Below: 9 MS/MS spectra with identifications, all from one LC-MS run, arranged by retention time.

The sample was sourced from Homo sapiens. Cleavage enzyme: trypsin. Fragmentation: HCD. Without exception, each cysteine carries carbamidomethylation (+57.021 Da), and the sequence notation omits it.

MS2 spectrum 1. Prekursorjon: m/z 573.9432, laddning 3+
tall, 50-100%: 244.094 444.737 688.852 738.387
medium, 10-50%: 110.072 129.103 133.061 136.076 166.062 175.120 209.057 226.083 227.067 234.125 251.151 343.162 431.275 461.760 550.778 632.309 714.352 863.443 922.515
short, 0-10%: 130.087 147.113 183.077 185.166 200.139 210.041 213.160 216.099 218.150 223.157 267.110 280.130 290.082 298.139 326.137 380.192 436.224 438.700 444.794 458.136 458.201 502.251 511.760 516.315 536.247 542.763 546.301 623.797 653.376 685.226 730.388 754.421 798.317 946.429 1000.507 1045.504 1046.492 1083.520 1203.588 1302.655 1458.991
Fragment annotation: 175.120 [y(1) +R], 431.275 [y(3) +QK], 546.301 [y(4) +D], 444.737 [y(7)^2 +GRE], 502.251 [y(8)^2 +D], 550.778 [y(9)^2 +P], 632.309 [y(10)^2 +Y], 688.852 [y(11)^2 +I], 738.387 [y(12)^2 +V], 244.094 [b(2) +DQ], 343.162 [b(3) +V], 436.224 [y(7)-NH3^2], 1083.520 [y(9)-NH3], 623.797 [y(10)-NH3^2], 226.083 [b(2)-H2O], 227.067 [b(2)-NH3], 326.137 [b(3)-NH3], 216.099 [a(2)], 185.166 [internal VI-CO], 213.160 [internal VI], 458.201 [internal DGRE], 136.076 [imm(Y)]
Rank 1: DQVIYPDGREDQKR isolated at M+1 (90%)
Elemental formula: C72H115N23O26

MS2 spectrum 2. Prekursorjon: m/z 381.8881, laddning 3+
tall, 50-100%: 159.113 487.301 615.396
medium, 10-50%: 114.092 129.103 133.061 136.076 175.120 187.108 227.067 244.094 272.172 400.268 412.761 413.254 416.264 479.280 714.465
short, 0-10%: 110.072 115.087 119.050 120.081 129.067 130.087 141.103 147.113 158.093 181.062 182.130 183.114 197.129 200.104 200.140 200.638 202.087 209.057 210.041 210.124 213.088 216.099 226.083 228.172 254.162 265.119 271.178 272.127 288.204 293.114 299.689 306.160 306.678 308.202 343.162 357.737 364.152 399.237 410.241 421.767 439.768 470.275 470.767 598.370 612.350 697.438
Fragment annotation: 175.120 [y(1) +R], 288.204 [y(2) +L], 416.264 [y(3) +Q], 487.301 [y(4) +A], 615.396 [y(5) +K], 308.202 [y(5)^2], 714.465 [y(6) +V], 357.737 [y(6)^2], 421.767 [y(7)^2 +Q], 479.280 [y(8)^2 +D], 187.108 [b(2) +SV], 158.093 [y(1)-NH3], 271.178 [y(2)-NH3], 399.237 [y(3)-NH3], 470.275 [y(4)-NH3], 598.370 [y(5)-NH3], 299.689 [y(5)-NH3^2], 697.438 [y(6)-NH3], 413.254 [y(7)-NH3^2], 470.767 [y(8)-NH3^2], 159.113 [a(2)], 200.104 [internal AQ], 200.140 [internal KA], 216.099 [internal DQ-CO], 228.172 [internal VK], 244.094 [internal DQ], 343.162 [internal VDQ]
Rank 1: SVDQVKAQLR (99%)
Elemental formula: C48H86N16O16

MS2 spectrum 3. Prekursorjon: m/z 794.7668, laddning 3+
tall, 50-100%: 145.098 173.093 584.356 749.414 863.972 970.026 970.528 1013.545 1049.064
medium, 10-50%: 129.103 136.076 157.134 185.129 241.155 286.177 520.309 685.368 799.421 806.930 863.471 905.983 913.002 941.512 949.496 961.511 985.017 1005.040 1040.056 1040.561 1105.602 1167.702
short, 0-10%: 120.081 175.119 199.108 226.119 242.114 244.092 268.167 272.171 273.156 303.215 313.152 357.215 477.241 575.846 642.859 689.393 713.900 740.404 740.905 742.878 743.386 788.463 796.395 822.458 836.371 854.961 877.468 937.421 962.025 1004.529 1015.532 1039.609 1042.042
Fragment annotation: 1167.702 [y(9)], 584.356 [y(9)^2], 713.900 [y(12)^2 +SGD], 749.414 [y(13)^2 +A], 806.930 [y(14)^2 +D], 863.471 [y(15)^2 +L], 913.002 [y(16)^2 +V], 941.512 [y(17)^2 +G], 970.026 [y(18)^2 +G], 1013.545 [y(19)^2 +S], 1049.064 [y(20)^2 +A], 1105.602 [y(21)^2 +L], 173.093 [b(2) +TA], 286.177 [b(3) +L], 357.215 [b(4) +A], 129.103 [y(1)-H2O], 575.846 [y(9)-NH3^2], 740.404 [y(13)-H2O^2], 740.905 [y(13)-NH3^2], 854.961 [y(15)-NH3^2], 961.511 [y(18)-NH3^2], 1004.529 [y(19)-H2O^2], 1005.040 [y(19)-NH3^2], 1040.056 [y(20)-H2O^2], 268.167 [b(3)-H2O], 145.098 [a(2)], 157.134 [internal AL-CO], 185.129 [internal AL], 136.076 [imm(Y)], 863.972 [y(15)^2 isotope], 970.528 [y(18)^2 isotope], 1040.561 [y(20)-H2O^2 isotope]
Rank 1: TALASGGVLDASGDYRVYRGLLK (99%)
Elemental formula: C105H172N30O33

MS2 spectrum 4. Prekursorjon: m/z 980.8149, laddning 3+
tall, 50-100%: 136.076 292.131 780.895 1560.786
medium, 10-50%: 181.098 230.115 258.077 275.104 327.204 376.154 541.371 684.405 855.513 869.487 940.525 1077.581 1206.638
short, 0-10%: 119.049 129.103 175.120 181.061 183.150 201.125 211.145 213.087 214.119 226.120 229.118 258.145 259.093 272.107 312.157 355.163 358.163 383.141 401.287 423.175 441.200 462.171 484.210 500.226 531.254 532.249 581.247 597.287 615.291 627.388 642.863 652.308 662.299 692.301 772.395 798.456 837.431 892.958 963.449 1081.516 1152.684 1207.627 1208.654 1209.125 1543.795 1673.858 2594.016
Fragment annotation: 175.120 [y(1) +R], 401.287 [y(3) +LL], 627.388 [y(5) +PE], 684.405 [y(6) +G], 798.456 [y(7) +N], 869.487 [y(8) +A], 940.525 [y(9) +A], 1077.581 [y(10) +H], 1206.638 [y(11) +E], 1560.786 [y(14) +PQE], 780.895 [y(14)^2], 1673.858 [y(15) +I], 837.431 [y(15)^2], 292.131 [b(2) +YQ], 423.175 [b(3) +M], 581.247 [b(5) +TG], 892.958 [y(16)-NH3^2], 275.104 [b(2)-NH3], 662.299 [b(6)-H2O], 183.150 [internal IP-CO], 201.125 [internal VT], 211.145 [internal IP], 226.120 [internal PQ], 229.118 [internal VE], 230.115 [internal TQ], 258.145 [internal TGV], 259.093 [internal EE], 355.163 [internal PQE], 358.163 [internal VEE], 484.210 [internal PQEE], 692.301 [internal PQEEHA], 136.076 [imm(Y)]
Rank 1: YQMTGVEEVTQIPQEEHAANGPELLR isolated at M+1 (90%)
Elemental formula: C126H199N35O44S

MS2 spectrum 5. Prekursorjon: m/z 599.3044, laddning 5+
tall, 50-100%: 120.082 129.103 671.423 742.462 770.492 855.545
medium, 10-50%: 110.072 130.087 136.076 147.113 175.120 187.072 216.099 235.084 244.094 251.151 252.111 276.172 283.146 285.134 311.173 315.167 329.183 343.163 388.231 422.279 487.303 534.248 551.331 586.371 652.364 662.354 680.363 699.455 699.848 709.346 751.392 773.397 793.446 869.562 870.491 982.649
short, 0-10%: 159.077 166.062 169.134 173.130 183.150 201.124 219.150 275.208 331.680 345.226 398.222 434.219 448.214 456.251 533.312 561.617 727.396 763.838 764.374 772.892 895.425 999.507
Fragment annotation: 147.113 [y(1) +K], 275.208 [y(2) +K], 422.279 [y(3) +F], 680.363 [y(5) +EE], 793.446 [y(6) +L], 895.425 [b(7)], 448.214 [b(7)^2], 129.103 [y(1)-H2O], 130.087 [y(1)-NH3], 533.312 [y(4)-H2O], 662.354 [y(5)-H2O], 331.680 [y(5)-H2O^2], 283.146 [a(2)], 727.396 [internal PVHFVF], 110.072 [imm(H)], 120.082 [imm(F)], 136.076 [imm(Y)]
Rank 1: FYNHPVHFVFHDTKLDAMLEEFKK (90%)
Elemental formula: C142H202N34O36S

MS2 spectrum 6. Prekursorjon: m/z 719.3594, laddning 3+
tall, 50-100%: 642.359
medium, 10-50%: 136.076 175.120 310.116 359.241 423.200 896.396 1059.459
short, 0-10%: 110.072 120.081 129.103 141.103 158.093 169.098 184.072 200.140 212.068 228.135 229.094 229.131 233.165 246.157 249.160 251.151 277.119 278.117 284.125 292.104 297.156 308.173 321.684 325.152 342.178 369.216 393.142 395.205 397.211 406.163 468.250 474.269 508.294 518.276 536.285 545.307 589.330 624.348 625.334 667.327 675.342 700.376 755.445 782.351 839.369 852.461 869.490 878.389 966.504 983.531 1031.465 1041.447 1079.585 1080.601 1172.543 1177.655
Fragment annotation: 175.120 [y(1) +R], 246.157 [y(2) +A], 359.241 [y(3) +I], 474.269 [y(4) +D], 545.307 [y(5) +A], 642.359 [y(6) +P], 321.684 [y(6)^2], 755.445 [y(7) +L], 869.490 [y(8) +N], 983.531 [y(9) +N], 310.116 [b(3) +DGH], 423.200 [b(4) +L], 536.285 [b(5) +L], 667.327 [b(6) +M], 782.351 [b(7) +D], 839.369 [b(8) +G], 896.396 [b(9) +G], 1059.459 [b(10) +Y], 1172.543 [b(11) +I], 158.093 [y(1)-NH3], 229.131 [y(2)-NH3], 624.348 [y(6)-H2O], 625.334 [y(6)-NH3], 369.216 [y(7)-H2O^2], 852.461 [y(8)-NH3], 966.504 [y(9)-NH3], 1079.585 [y(10)-NH3], 292.104 [b(3)-H2O], 518.276 [b(5)-H2O], 878.389 [b(9)-H2O], 1041.447 [b(10)-H2O], 395.205 [a(4)], 1031.465 [a(10)], 141.103 [internal PA-CO], 169.098 [internal PA], 200.140 [internal IN-CO], 228.135 [internal IN], 229.094 [internal NN], 251.151 [internal HL], 278.117 [internal GGY], 284.125 [internal PAD], 308.173 [internal GHL], 342.178 [internal INN], 393.142 [internal DGGY], 397.211 [internal LPAD], 468.250 [internal PADIA], 110.072 [imm(H)], 136.076 [imm(Y)]
Rank 1: DGHLLMDGGYINNLPADIAR isolated at M+1 (90%)
Elemental formula: C93H147N27O30S

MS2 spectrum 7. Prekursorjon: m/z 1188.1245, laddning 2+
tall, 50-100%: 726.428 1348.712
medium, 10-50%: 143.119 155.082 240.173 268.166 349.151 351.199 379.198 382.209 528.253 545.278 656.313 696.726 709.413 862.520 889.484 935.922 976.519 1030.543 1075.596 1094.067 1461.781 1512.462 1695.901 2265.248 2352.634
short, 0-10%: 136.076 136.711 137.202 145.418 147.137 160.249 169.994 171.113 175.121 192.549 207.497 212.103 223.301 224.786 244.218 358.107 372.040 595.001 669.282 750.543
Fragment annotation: 175.121 [y(1) +R], 726.428 [y(6)], 889.484 [y(7) +Y], 976.519 [y(8) +S], 1075.596 [y(9) +V], 1348.712 [y(12) +GTN[Deamidated]], 1461.781 [y(13) +L], 1695.901 [y(15) +YA], 171.113 [b(2) +VA], 709.413 [y(6)-NH3], 1030.543 [y(19)-NH3^2], 1094.067 [y(20)-H2O^2], 379.198 [b(4)-NH3], 143.119 [a(2)], 155.082 [internal PG], 212.103 [internal PN], 268.166 [internal PGI], 349.151 [internal NYA], 382.209 [internal PGIN], 545.278 [internal PGINY], 136.076 [imm(Y)]
Rank 1: VAQPGINYALGTN[Deamidated]VSYPNNLLR (90%)
Elemental formula: C106H167N29O33

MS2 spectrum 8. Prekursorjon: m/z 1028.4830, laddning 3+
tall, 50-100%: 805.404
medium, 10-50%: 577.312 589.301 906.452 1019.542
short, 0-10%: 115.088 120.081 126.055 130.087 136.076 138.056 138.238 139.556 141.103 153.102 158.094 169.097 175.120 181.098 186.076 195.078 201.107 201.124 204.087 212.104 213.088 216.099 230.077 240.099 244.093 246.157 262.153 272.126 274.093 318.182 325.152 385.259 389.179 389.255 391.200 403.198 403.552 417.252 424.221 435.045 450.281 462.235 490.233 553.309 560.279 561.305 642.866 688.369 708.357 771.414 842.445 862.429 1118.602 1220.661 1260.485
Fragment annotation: 175.120 [y(1) +R], 246.157 [y(2) +A], 577.312 [y(5) +PAY], 708.357 [y(6) +M], 805.404 [y(7) +P], 906.452 [y(8) +T], 1019.542 [y(9) +L], 1118.602 [y(10) +V], 272.126 [b(3) +VGD], 589.301 [b(6) +FGL], 688.369 [b(7) +V], 158.094 [y(1)-NH3], 560.279 [y(5)-NH3], 771.414 [b(8)-H2O], 842.445 [b(9)-H2O], 561.305 [a(6)], 141.103 [internal PA-CO], 169.097 [internal PA], 201.124 [internal VT], 216.099 [internal DQ-CO], 244.093 [internal DQ], 318.182 [internal FGL], 403.198 [internal PAYA], 417.252 [internal FGLV], 120.081 [imm(F)], 136.076 [imm(Y)]
Rank 1: VGDFGLVTAMDQDEEEQTVLTPMPAYAR (90%)
Elemental formula: C133H207N33O47S2

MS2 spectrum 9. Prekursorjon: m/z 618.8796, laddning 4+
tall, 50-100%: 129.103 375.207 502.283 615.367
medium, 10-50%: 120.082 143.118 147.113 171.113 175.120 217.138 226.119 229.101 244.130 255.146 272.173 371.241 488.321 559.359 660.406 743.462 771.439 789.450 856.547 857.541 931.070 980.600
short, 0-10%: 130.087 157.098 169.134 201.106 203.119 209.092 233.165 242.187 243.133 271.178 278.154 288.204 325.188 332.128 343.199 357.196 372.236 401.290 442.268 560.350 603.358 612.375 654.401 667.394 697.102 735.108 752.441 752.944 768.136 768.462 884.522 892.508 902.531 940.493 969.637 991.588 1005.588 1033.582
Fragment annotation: 175.120 [y(1) +R], 272.173 [y(2) +P], 371.241 [y(3) +V], 502.283 [y(4) +M], 615.367 [y(5) +I], 743.462 [y(6) +K], 372.236 [y(6)^2], 856.547 [y(7) +L], 969.637 [y(8) +I], 857.541 [y(14)^2], 931.070 [y(15)^2 +F], 980.600 [y(16)^2 +V], 735.108 [y(18)^3 +DK], 768.136 [y(19)^3 +V], 171.113 [b(2) +AV], 612.375 [b(6)], 752.441 [b(13)^2], 255.146 [y(2)-NH3], 243.133 [y(4)-NH3^2], 143.118 [a(2)], 242.187 [a(3)], 244.130 [internal DK], 343.199 [internal VDK], 442.268 [internal VVDK], 120.082 [imm(F)], 752.944 [b(13)^2 isotope]
Rank 1: AVVDKVFFSRLIQILKIMVPR (99%)
Elemental formula: C117H198N30O26S